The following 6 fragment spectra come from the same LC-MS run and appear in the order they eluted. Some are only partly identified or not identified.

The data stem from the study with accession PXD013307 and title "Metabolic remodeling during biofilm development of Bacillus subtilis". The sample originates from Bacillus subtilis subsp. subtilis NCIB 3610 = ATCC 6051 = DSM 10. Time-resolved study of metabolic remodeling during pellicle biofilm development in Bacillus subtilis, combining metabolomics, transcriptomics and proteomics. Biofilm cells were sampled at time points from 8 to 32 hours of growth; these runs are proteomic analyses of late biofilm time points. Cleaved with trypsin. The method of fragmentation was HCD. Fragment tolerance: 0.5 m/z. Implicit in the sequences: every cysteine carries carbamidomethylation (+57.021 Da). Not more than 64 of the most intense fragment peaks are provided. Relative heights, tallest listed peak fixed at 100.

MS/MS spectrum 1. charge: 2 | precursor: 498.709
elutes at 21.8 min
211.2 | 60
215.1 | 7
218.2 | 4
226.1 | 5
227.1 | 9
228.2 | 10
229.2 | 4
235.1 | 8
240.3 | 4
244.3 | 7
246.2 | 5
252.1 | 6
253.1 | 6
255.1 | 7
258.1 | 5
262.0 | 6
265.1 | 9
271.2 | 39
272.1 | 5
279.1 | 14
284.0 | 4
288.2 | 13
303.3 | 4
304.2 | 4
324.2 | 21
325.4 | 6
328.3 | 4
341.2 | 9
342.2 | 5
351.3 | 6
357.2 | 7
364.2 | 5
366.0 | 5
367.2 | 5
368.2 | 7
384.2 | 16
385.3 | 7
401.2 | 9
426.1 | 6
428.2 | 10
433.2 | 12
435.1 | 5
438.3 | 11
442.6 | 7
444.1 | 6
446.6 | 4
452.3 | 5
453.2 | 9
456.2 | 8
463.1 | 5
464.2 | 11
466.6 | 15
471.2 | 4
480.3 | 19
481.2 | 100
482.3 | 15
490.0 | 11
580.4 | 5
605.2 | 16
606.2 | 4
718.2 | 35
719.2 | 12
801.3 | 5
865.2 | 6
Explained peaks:
  304.2 y2
  433.2 y3
  605.2 y5
  718.2 y6
  865.2 y7
  279.1 b2
  364.2 a3
  490.0 precursor-H2O(2+)
  606.2 y5+i
  719.2 y6+i
Proposed peptide: MM[+15.9949]LGDEER
Chance of being right: 60%
Close rivals: M[+15.9949]MLGDEER - 30%
Localization is not certain.

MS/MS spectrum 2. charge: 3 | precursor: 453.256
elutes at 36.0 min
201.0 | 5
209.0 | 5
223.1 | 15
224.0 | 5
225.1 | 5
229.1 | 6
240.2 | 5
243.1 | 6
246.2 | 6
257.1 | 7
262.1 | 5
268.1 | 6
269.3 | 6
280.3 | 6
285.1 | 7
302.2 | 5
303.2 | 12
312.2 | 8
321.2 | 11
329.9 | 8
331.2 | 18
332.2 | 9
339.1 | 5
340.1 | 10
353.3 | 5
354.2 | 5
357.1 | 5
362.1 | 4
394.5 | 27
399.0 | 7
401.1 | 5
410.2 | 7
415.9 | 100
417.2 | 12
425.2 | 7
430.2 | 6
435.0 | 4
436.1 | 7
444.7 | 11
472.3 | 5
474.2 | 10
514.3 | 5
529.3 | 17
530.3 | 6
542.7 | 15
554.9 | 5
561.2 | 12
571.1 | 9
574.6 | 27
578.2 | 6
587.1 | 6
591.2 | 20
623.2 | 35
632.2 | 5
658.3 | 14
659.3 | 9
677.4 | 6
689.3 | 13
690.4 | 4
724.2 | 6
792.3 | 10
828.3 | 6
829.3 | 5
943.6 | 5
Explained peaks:
  303.2 y2
  529.3 y4
  658.3 y5
  329.9 y5(2+)
  828.3 y7
  943.6 y8
  574.6 y10(2+)
  623.2 y11(2+)
  268.1 b3
  587.1 b6
  240.2 a3
Proposed peptide: IPGM[+15.9949]DGIEILKR
Chance of being right: 99%
Modified residues: oxidation on M4
Monoisotopic mass: 1356.7435 Da
Bonds covered: 9 of 11
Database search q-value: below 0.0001

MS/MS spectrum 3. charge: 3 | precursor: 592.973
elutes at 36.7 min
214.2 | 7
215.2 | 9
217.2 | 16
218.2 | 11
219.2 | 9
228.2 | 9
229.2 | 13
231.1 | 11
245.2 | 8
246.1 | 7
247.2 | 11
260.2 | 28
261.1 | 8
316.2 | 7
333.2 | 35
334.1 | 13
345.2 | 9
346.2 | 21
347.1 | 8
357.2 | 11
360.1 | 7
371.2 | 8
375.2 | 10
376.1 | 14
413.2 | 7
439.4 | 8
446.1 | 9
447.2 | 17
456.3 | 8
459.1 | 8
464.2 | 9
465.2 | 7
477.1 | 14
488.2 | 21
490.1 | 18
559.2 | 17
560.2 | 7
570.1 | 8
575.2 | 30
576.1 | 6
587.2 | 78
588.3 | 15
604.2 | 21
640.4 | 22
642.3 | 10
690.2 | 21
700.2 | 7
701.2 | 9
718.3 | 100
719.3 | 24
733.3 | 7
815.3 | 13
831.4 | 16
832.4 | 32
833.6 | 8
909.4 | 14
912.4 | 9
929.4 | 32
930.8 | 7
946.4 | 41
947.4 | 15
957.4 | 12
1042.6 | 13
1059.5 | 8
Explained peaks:
  260.2 y2
  490.1 y4
  604.2 y5
  832.4 y7
  946.4 y8
  357.2 b3
  488.2 b4
  831.4 b7
  371.2 y3-H2O
  464.2 b8-H2O(2+)
  214.2 a2
  559.2 a5
  701.2 b6-NH3 or y6-NH3
  718.3 y6 or b6
  1059.5 y9 or b9
  833.6 y7+i
  947.4 y8+i
Proposed peptide: KIDMVMINNNNTELK
Chance of being right: 99%
Modified residues: none
Monoisotopic mass: 1775.8910 Da
Bonds covered: 7 of 14
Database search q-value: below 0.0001

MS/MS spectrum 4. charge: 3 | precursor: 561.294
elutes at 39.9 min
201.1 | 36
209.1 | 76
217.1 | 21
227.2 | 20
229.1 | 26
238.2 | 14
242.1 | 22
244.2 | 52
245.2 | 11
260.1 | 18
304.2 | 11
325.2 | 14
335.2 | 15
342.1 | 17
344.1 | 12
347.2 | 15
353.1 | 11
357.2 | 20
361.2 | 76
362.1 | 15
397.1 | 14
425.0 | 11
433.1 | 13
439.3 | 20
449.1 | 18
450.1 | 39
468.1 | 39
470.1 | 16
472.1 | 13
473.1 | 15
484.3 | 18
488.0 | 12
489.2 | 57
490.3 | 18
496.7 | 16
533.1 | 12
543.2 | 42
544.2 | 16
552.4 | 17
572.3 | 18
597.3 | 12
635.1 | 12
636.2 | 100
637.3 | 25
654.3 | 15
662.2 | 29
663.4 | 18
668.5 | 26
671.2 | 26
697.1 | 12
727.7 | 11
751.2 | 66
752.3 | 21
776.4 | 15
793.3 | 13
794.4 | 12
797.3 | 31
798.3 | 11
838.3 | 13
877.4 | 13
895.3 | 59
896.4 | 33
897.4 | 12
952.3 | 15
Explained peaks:
  244.2 y2
  473.1 y4
  572.3 y5
  671.2 y6
  357.2 b3
  227.2 y2-NH3
Proposed peptide: LNELLSDPEVVNDPK
Chance of being right: 90%
Modified residues: none
Monoisotopic mass: 1680.8570 Da
Bonds covered: 5 of 14
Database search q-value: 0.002

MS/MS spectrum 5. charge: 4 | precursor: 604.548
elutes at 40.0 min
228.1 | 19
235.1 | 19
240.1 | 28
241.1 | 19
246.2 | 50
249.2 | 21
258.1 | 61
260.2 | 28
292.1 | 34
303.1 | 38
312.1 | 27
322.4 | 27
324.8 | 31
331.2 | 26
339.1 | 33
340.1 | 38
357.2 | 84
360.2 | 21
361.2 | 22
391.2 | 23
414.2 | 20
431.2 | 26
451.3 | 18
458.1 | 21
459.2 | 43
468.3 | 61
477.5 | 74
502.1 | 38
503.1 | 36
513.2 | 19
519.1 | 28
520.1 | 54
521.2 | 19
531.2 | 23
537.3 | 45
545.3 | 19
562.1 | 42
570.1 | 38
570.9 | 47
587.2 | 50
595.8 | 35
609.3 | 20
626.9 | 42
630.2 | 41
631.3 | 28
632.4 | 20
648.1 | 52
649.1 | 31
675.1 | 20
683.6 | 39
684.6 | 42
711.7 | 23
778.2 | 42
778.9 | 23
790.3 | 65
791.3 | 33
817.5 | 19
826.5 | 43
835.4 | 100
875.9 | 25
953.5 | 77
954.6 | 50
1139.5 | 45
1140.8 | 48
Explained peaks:
  260.2 y2
  331.2 y3
  468.3 y4
  790.3 y7
  953.5 y8
  1139.5 y9
  626.9 y10(2+)
  778.2 y13(2+)
  519.1 y13(3+)
  258.1 b2
  357.2 b3
  520.1 b4
  648.1 b5
  451.3 y4-NH3
  240.1 b2-H2O
  521.2 b4+i
  791.3 y7+i
  954.6 y8+i
Proposed peptide: QEVYQVNGMNLWYGQHHALK
Chance of being right: 99%
Modified residues: none
Monoisotopic mass: 2414.1590 Da
Bonds covered: 12 of 19
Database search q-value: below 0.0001

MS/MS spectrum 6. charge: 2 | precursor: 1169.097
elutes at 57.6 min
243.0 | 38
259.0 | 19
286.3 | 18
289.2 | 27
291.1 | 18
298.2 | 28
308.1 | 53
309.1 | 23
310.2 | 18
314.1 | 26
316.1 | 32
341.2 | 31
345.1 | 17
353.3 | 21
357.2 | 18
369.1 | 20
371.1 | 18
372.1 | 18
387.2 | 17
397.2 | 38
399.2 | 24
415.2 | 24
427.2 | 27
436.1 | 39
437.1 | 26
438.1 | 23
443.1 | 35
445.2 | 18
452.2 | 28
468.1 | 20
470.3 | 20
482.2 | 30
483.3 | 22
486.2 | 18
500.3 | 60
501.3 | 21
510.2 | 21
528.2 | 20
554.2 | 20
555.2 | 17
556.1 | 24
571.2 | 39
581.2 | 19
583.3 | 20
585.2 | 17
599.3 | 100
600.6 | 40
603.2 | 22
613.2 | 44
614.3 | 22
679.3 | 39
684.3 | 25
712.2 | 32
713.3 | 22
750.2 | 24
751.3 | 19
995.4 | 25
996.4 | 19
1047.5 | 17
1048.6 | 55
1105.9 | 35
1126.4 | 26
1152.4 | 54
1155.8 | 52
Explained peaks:
  445.2 y4
  679.3 y6
  750.2 y7
  995.4 y9
  298.2 b3
  427.2 b4
  556.1 b5
  613.2 b6
  712.2 b7
  314.1 y3-NH3
  399.2 a4
  528.2 a5
  585.2 a6
  684.3 a7
  614.3 b6+i
  996.4 y9+i
Proposed peptide: IALEEGVPAIDAYNMASFNIAK
Chance of being right: 90%
Modified residues: none
Monoisotopic mass: 2336.1722 Da
Bonds covered: 9 of 21
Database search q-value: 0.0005